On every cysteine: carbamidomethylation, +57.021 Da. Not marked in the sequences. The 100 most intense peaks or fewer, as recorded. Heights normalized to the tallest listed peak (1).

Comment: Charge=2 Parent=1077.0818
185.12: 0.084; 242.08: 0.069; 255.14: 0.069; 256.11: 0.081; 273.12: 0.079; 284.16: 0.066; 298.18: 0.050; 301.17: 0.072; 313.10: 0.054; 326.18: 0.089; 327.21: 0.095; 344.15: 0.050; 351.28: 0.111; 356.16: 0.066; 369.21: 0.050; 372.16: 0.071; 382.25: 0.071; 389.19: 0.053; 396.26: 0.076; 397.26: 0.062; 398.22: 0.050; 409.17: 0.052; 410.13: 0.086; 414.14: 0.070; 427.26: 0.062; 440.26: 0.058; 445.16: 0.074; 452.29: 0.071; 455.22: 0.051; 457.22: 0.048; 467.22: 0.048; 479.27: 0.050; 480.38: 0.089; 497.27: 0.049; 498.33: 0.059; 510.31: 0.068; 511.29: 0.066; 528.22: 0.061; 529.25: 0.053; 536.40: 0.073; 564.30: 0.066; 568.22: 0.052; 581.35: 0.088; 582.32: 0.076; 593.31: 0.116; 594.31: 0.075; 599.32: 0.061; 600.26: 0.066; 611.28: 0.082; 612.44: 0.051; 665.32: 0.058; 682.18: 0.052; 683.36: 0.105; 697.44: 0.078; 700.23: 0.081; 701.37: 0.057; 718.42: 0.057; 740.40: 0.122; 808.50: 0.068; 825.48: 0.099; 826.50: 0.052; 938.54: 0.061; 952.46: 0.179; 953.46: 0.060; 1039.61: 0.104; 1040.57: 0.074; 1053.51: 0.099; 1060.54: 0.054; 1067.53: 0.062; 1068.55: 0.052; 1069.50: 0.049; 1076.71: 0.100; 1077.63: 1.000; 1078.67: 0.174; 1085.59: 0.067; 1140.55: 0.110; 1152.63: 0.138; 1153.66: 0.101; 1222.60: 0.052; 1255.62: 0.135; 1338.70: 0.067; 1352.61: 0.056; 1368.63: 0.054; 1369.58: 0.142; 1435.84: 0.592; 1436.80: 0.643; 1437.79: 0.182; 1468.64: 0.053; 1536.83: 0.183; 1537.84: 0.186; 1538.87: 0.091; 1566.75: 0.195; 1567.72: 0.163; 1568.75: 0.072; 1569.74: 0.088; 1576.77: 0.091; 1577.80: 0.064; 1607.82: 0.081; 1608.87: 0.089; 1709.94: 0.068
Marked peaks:
* 351.28 = y3
* 452.29 = y4
* 697.44 = y7
* 825.48 = y8
* 938.54 = y9
* 1039.61 = y10
* 1152.63 = y11
* 1338.70 = y13
* 1435.84 = y14
* 1536.83 = y15
* 1607.82 = y16
* 273.12 = b3
* 344.15 = b4
* 445.16 = b5
* 593.31 = y6-17
* 255.14 = b3-18
* 256.11 = b3-17
* 326.18 = b4-18
* 327.21 = b4-17
* 427.26 = b5-18
* 528.22 = b6-18
* 599.32 = b7-18
* 600.26 = b7-17
* 826.50 = y8 13C
* 1040.57 = y10 13C
* 1153.66 = y11 13C
* 1436.80 = y14 13C
* 1537.84 = y15 13C
* 1608.87 = y16 13C
Peptide call: ANSATTATPSVLTIQSSATPVK(+8)
Match confidence: 0.99
Competing matches: none
Chemical formula: C85[13C]6H157N23[15N]2O34; Error: +1.1 ppm; Cleavages seen: 14 of 21; Taxon: Homo sapiens; Neutral mass: 2152.149 Da; Residues the ladder does not order: A1-S3, S10-V11, S16-A18, P20-K22

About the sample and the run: Taxon: Homo sapiens. The instrument in this experiment was Orbitrap Fusion. Fragment m/z values are accurate only to about 0.5.